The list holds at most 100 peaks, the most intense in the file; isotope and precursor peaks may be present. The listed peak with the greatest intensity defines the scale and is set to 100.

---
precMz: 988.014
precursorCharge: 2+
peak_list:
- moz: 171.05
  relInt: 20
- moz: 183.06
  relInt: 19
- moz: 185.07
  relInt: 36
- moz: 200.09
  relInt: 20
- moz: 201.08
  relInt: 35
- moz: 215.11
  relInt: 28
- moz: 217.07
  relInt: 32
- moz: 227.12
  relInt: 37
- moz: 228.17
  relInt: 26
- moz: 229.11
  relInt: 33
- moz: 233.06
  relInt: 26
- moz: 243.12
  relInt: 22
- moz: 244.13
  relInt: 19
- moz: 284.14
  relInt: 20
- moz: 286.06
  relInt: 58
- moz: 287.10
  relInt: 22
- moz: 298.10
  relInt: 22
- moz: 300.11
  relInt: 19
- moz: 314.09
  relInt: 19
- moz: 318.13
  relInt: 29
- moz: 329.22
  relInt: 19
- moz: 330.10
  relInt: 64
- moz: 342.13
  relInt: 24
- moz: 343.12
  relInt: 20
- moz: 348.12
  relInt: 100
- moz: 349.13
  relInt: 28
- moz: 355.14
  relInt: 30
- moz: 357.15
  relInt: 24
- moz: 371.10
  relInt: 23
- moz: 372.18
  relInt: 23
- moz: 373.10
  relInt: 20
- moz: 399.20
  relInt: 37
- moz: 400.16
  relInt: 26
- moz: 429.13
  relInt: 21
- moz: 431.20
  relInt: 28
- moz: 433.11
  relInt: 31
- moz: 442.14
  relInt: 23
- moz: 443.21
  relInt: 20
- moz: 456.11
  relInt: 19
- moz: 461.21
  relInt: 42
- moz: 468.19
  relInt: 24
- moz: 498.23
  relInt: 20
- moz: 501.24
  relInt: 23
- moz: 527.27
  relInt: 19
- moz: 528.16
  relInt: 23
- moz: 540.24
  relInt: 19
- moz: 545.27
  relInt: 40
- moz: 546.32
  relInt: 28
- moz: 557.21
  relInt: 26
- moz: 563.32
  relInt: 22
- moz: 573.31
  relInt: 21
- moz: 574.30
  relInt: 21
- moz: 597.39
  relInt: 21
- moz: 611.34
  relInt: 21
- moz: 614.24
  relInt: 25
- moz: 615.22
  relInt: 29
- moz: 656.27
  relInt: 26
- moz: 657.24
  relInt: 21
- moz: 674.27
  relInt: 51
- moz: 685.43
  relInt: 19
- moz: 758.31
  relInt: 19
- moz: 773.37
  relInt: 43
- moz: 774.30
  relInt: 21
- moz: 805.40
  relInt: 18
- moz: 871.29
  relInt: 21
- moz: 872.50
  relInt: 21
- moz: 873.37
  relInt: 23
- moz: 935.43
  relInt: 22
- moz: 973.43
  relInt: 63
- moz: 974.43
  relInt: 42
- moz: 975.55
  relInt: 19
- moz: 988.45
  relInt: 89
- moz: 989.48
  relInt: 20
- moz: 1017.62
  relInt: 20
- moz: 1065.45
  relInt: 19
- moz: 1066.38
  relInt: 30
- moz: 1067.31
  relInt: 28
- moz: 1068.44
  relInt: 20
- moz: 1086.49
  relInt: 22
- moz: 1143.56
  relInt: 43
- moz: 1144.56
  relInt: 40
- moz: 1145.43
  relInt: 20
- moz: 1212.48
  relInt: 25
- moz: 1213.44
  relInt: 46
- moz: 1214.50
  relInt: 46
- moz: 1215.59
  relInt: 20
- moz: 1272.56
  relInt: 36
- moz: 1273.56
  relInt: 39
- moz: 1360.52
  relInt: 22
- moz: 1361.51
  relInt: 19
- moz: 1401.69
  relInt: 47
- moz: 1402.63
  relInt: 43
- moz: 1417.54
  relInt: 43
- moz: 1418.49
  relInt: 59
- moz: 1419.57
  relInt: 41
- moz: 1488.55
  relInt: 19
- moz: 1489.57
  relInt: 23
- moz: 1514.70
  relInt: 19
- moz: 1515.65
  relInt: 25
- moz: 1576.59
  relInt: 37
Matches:
  MTDLLEEGITVVENIYK[+8.0142] (99%)
Intensity explained: 31% | Bond coverage: 13 of 16 | Species: Homo sapiens | Observed mass: 1974.013 Da | Residues the ladder does not order: M1-T2, T10-V11, Y16-K17
Peak annotations:
b2-18 215.11
b2 233.06
y2-18 300.11
y2 318.13
b3-18 330.10
b3 348.12
y3 431.20
a4 433.11
b4 461.21
y4-18 527.27
y4 545.27
y5-18 656.27
y5 674.27
y6 773.37
y6 M+1 774.30
b8-18 871.29
y8 973.43
y8 M+1 974.43
y9 1086.49
y10 1143.56
y11 1272.56
y12 1401.69
y12 M+1 1402.63
y13 1514.70

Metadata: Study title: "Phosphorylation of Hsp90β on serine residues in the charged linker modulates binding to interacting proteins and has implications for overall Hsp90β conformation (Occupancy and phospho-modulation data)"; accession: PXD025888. The sample was taken from Homo sapiens. Measurements were performed with Orbitrap Fusion as the instrument. The fragment scans are low resolution (about ±0.5 m/z).